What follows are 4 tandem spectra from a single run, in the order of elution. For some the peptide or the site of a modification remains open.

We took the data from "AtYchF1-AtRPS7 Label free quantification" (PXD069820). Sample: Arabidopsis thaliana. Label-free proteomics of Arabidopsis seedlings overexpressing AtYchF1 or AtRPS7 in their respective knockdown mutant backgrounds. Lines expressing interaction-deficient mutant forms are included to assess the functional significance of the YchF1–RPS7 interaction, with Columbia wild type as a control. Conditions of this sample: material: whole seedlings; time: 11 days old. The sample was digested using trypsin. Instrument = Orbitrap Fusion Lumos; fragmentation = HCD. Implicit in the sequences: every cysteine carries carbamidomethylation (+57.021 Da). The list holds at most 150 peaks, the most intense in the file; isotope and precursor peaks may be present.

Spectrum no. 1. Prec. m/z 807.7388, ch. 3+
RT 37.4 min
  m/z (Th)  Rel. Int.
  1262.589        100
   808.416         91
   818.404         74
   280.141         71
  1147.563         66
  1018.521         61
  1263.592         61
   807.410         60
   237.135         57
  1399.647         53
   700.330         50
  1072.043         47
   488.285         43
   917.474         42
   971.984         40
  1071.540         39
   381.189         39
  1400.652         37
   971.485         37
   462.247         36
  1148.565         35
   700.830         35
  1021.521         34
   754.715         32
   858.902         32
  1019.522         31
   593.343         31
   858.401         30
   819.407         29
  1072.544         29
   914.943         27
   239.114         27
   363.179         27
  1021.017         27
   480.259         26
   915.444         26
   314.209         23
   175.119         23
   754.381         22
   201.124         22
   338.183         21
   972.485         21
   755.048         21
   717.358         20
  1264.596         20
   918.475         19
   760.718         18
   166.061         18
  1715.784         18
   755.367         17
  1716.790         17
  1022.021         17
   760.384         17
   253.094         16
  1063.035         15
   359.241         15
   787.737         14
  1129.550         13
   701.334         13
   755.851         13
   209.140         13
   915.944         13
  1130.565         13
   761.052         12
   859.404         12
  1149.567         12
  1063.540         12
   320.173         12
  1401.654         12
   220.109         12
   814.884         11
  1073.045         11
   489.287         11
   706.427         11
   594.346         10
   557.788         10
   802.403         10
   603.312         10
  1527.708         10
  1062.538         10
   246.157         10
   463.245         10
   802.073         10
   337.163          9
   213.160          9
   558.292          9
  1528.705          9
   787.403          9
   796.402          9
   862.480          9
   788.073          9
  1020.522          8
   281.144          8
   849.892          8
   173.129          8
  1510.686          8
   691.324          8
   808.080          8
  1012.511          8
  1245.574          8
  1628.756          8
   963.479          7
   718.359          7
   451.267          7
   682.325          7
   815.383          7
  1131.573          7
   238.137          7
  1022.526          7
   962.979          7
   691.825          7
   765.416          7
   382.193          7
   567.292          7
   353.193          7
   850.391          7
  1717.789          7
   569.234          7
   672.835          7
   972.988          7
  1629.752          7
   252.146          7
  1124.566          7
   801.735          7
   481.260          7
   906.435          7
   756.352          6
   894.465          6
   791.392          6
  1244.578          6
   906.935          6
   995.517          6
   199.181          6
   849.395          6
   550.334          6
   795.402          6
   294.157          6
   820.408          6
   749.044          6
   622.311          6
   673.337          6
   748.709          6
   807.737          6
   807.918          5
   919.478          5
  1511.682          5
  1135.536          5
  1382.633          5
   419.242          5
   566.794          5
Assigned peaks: 175.119: y1; 246.157: y2; 359.241: y3; 488.285: y4; 603.312: y5; 717.358: y6; 818.404: y7; 917.474: y8; 1018.521: y9; 1147.563: y10; 1262.589: y11; 1399.647: y12; 700.330: y12^2; 1527.708: y13; 1628.756: y14; 814.884: y14^2; 1715.784: y15; 858.401: y15^2; 914.943: y16^2; 971.485: y17^2; 1021.017: y18^2; 1071.540: y19^2; 760.384: y20^3; 280.141: b2; 381.189: b3; 480.259: b4; 593.343: b5; 706.427: b6; 1129.550: y10-H2O; 1244.578: y11-H2O; 1245.574: y11-NH3; 1382.633: y12-NH3; 691.324: y12-H2O^2; 1510.686: y13-NH3; 755.851: y13-NH3^2; 849.395: y15-H2O^2; 849.892: y15-NH3^2; 906.435: y16-NH3^2; 1012.511: y18-NH3^2; 1062.538: y19-H2O^2; 1063.035: y19-NH3^2; 363.179: b3-H2O; 462.247: b4-H2O; 252.146: a2; 353.193: a3; 801.735: p-H2O^3; 807.737: p^3; 173.129: int(TV-CO); 201.124: int(TV); 213.160: int(VL); 239.114: int(HT); 253.094: int(HD); 314.209: int(TVL); 320.173: int(HTV-H2O); 338.183: int(HTV); 451.267: int(HTVL); 281.144: b2 iso1; 382.193: b3 iso1; 481.260: b4 iso1; 489.287: y4 iso1; 594.346: b5 iso1; 691.825: y12-H2O^2 iso1; 700.830: y12^2 iso1; 701.334: y12^2 iso2; 718.359: y6 iso1; 756.352: y13-NH3^2 iso1; 760.718: y20^3 iso1; 761.052: y20^3 iso2; 802.073: p-H2O^3 iso1; 802.403: p-H2O^3 iso2; 815.383: y14^2 iso1; 819.407: y7 iso1; 820.408: y7 iso2; 850.391: y15-NH3^2 iso1; 858.902: y15^2 iso1; 859.404: y15^2 iso2; 906.935: y16-NH3^2 iso1; 915.444: y16^2 iso1; 915.944: y16^2 iso2; 918.475: y8 iso1; 919.478: y8 iso2; 971.984: y17^2 iso1; 972.485: y17^2 iso2; 972.988: y17^2 iso3; 1019.522: y9 iso1; 1020.522: y9 iso2; 1021.521: y18^2 iso1; 1022.021: y18^2 iso2; 1022.526: y18^2 iso3; 1063.540: y19-NH3^2 iso1; 1072.043: y19^2 iso1; 1072.544: y19^2 iso2; 1073.045: y19^2 iso3; 1148.565: y10 iso1; 1149.567: y10 iso2; 1263.592: y11 iso1; 1264.596: y11 iso2; 1400.652: y12 iso1; 1401.654: y12 iso2; 1511.682: y13-NH3 iso1; 1528.705: y13 iso1; 1629.752: y14 iso1; 1716.790: y15 iso1; 1717.789: y15 iso2
ID: [+43.0058]-VHTVLISTQHDETVTNDEIAR (confidence 0.85)
Modified residues: carbamylation on the N-terminus
Monoisotopic mass: 2420.1932 Da
Matched intensity: 78%
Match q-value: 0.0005
Residues the ladder does not order: none

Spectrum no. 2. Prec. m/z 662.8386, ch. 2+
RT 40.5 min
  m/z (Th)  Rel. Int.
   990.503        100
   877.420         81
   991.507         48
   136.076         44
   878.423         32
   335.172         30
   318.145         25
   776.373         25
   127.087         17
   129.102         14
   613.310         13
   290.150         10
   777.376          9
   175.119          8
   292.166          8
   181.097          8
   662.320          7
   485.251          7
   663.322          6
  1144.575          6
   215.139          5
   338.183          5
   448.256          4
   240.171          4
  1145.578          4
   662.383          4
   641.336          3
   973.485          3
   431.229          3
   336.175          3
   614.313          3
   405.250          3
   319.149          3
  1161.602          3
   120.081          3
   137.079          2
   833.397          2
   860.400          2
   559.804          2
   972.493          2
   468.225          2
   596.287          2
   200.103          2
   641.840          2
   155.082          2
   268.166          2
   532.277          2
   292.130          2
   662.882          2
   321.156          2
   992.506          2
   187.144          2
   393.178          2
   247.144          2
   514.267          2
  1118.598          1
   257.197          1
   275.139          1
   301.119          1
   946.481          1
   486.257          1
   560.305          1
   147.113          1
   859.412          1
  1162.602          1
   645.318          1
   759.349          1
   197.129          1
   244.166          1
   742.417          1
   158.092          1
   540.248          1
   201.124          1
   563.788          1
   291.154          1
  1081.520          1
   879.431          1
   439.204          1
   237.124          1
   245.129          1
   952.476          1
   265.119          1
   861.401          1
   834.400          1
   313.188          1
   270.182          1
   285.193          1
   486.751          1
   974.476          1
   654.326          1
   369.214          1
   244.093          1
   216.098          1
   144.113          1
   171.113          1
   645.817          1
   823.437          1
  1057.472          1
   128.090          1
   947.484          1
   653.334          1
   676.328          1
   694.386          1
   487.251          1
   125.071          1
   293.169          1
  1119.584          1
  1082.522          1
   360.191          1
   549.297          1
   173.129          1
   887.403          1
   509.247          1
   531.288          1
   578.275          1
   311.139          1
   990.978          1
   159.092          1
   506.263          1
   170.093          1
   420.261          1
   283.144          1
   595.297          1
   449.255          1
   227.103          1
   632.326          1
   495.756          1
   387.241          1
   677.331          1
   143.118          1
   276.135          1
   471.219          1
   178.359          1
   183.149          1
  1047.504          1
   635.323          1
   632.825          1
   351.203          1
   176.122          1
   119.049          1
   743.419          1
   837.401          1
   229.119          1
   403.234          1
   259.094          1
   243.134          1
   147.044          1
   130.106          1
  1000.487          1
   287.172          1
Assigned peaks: 175.119: y1; 338.183: y2; 485.251: y3; 613.310: y4; 776.373: y5; 877.420: y6; 990.503: y7; 495.756: y7^2; 1118.598: y8; 559.804: y8^2; 335.172: b2; 448.256: b3; 158.092: y1-NH3; 321.156: y2-NH3; 468.225: y3-NH3; 595.297: y4-H2O; 596.287: y4-NH3; 759.349: y5-NH3; 859.412: y6-H2O; 860.400: y6-NH3; 972.493: y7-H2O; 973.485: y7-NH3; 486.751: y7-H2O^2; 318.145: b2-NH3; 431.229: b3-NH3; 531.288: b4-H2O; 532.277: b4-NH3; 420.261: a3; 654.326: p-NH3^2; 187.144: int(IT-CO); 197.129: int(IT-H2O); 215.139: int(IT); 237.124: int(TY-CO); 265.119: int(TY); 276.135: int(QF); 283.144: int(FY-CO); 292.130: int(YQ); 311.139: int(FY); 393.178: int(TYQ); 506.263: int(ITYQ); 540.248: int(TYQF); 120.081: Imm-F; 136.076: Imm-Y; 137.079: Imm-Y iso1; 176.122: y1 iso1; 319.149: b2-NH3 iso1; 336.175: b2 iso1; 449.255: b3 iso1; 486.257: y3 iso1; 487.251: y7-H2O^2 iso1; 560.305: y8^2 iso1; 614.313: y4 iso1; 777.376: y5 iso1; 861.401: y6-NH3 iso1; 878.423: y6 iso1; 879.431: y6 iso2; 991.507: y7 iso1; 992.506: y7 iso2
ID: [+43.0058]-YKITYQFYR (confidence 0.60) or YK[+43.0058]ITYQFYR (confidence 0.25)
Positional isomers that this scan does not fully resolve.

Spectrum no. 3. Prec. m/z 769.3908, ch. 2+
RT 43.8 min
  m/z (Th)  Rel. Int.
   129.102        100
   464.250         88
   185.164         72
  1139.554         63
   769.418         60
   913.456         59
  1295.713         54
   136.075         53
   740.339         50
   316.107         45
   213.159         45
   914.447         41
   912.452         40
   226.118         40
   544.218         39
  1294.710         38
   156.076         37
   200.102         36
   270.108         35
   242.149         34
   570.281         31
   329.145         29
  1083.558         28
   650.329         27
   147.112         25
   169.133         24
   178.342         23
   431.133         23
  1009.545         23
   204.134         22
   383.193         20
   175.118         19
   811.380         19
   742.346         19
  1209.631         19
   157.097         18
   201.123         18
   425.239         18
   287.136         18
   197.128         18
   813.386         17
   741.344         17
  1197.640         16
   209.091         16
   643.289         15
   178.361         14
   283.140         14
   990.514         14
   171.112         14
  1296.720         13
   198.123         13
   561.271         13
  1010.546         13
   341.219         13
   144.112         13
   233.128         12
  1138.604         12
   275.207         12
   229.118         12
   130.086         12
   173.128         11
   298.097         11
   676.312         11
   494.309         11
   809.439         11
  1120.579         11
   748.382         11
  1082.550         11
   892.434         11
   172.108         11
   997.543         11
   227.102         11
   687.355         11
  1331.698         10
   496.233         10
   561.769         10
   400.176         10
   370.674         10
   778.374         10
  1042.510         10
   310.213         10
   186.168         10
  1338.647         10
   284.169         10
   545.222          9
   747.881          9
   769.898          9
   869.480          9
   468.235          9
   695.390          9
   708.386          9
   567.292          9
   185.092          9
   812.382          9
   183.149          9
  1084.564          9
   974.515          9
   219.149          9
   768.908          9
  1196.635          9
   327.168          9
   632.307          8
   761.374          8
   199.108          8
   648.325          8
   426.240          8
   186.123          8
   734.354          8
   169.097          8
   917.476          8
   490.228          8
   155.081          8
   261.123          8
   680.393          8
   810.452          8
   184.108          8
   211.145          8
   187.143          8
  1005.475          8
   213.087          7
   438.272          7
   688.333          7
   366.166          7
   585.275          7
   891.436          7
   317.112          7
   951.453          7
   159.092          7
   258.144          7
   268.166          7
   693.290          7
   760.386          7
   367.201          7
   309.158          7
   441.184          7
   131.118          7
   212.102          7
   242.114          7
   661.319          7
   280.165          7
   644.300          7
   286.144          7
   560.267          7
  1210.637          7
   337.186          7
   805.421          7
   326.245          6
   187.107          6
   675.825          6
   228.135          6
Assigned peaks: 147.112: y1; 275.207: y2; 438.272: y3; 680.393: y5; 809.439: y6; 1009.545: y8; 1138.604: y9; 1209.631: y10; 200.102: b2; 329.145: b3; 129.102: y1-H2O; 130.086: y1-NH3; 1120.579: y9-H2O; 172.108: a2; 760.386: p-H2O^2; 136.075: Imm-Y; 1010.546: y8 iso1; 1210.637: y10 iso1
ID: [+43.0058]-GVEAESIEELYKK (confidence 0.30)

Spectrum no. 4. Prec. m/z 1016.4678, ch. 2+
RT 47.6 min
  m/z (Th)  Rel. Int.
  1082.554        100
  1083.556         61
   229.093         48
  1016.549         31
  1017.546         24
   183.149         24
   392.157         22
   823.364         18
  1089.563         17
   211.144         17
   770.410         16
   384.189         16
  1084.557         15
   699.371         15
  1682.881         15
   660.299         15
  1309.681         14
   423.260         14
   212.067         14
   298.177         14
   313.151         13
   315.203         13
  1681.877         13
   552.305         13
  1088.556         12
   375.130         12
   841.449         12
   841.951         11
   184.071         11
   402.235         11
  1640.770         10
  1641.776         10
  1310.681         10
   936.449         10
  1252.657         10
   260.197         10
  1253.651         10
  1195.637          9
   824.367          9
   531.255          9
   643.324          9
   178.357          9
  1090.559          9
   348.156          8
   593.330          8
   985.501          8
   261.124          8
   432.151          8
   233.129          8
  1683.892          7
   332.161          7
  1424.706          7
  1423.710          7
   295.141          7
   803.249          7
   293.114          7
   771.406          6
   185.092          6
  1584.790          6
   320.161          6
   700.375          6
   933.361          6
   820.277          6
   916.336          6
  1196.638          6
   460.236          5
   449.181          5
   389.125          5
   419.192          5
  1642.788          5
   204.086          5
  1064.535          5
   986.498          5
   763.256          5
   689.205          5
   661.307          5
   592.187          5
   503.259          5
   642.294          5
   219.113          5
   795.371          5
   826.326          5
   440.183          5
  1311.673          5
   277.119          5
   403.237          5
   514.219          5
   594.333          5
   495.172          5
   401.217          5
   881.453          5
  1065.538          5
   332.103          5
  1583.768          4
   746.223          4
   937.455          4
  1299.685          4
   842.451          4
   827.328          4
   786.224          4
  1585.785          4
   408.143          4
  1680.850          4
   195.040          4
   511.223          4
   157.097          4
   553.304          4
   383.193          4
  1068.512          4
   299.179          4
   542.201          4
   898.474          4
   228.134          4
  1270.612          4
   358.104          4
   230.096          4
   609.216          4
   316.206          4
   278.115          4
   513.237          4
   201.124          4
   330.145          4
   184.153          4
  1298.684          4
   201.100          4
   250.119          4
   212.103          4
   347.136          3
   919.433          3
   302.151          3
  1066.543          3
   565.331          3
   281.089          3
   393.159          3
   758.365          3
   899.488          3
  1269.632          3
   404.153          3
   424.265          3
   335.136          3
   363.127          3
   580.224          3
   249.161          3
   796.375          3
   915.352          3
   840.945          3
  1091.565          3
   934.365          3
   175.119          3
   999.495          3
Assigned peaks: 260.197: y2; 423.260: y3; 552.305: y4; 699.371: y5; 770.410: y6; 898.474: y7; 985.501: y8; 1082.554: y9; 1195.637: y10; 1252.657: y11; 1309.681: y12; 1423.710: y13; 1583.768: y14; 1640.770: y15; 229.093: b2; 392.157: b3; 449.181: b4; 609.216: b5; 1064.535: y9-H2O; 212.067: b2-NH3; 375.130: b3-NH3; 432.151: b4-NH3; 592.187: b5-NH3; 763.256: b7-NH3; 820.277: b8-NH3; 933.361: b9-NH3; 201.100: a2; 157.097: int(PS-CO); 183.149: int(LP-CO); 185.092: int(PS); 211.144: int(LP); 219.113: int(AF); 228.134: int(GGL); 250.119: int(NY-CO); 277.119: int(FE); 278.115: int(NY); 293.114: int(EY); 295.141: int(PSQ-H2O); 298.177: int(LPS); 313.151: int(PSQ); 330.145: int(AFE-H2O); 332.103: int(GCN); 335.136: int(NYG); 348.156: int(AFE); 384.189: int(PSQA); 389.125: int(GCNG); 440.183: int(FEY); 511.223: int(AFEY); 531.255: int(PSQAF); 660.299: int(PSQAFE); 184.153: int(LP-CO) iso1; 230.096: b2 iso1; 299.179: int(LPS) iso1; 393.159: b3 iso1; 424.265: y3 iso1; 553.304: y4 iso1; 661.307: int(PSQAFE) iso1; 700.375: y5 iso1; 934.365: b9-NH3 iso1; 986.498: y8 iso1; 1065.538: y9-H2O iso1; 1066.543: y9-H2O iso2; 1083.556: y9 iso1; 1084.557: y9 iso2; 1196.638: y10 iso1; 1253.651: y11 iso1; 1310.681: y12 iso1; 1311.673: y12 iso2; 1424.706: y13 iso1; 1641.776: y15 iso1; 1642.788: y15 iso2
ID: NNYGCNGGLPSQAFEYIK (confidence 0.99)
Modified residues: only the fixed ones
Monoisotopic mass: 2030.9156 Da
Matched intensity: 59%
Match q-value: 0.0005
Termini: one end was not made by the enzyme
Residues the ladder does not order: I17-K18